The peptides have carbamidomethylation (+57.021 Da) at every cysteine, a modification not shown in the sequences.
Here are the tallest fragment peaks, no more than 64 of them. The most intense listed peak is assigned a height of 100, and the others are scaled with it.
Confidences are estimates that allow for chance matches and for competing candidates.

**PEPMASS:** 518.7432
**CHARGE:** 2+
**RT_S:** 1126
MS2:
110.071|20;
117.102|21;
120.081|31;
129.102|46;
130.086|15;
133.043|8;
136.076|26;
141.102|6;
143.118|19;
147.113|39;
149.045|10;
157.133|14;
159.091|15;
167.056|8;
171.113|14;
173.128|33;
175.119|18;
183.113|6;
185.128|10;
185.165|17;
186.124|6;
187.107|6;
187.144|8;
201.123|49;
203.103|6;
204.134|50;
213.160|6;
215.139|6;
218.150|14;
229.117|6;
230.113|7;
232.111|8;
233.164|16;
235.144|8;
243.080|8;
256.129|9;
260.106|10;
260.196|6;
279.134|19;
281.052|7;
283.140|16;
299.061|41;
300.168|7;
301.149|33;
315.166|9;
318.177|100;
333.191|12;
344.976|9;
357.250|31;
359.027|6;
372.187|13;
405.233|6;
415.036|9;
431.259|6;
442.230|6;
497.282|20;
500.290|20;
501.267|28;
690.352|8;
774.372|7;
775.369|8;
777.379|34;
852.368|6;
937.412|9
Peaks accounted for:
147.113 → y1 +K
260.196 → y2 +L
357.250 → y3 +P
690.352 → y6 +SMD
777.379 → y7 +S
937.412 → y8 +C
260.106 → b2 +VC
129.102 → y1-H2O
130.086 → y1-NH3
232.111 → a2
133.043 → Imm-C(cam)
Shortlist:
* VCSSMDPLK (prob. 0.90)
Mods: only the fixed ones | Formula: C42H73N11O15S2 | Monoisotopic mass: 1035.4729 Da | Precursor error: -1.0 ppm | Measured neutral mass: 1035.472 Da

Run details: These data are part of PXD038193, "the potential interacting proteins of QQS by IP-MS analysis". This sample is of Arabidopsis thaliana origin. Sample conditions: material: anthers; time: flower stage 12-15; genotype: QQS overexpression (35S:QQS-Flag); extract: anti-FLAG immunoprecipitation. Enzymatic digestion was performed using trypsin. Setup: LTQ, HCD.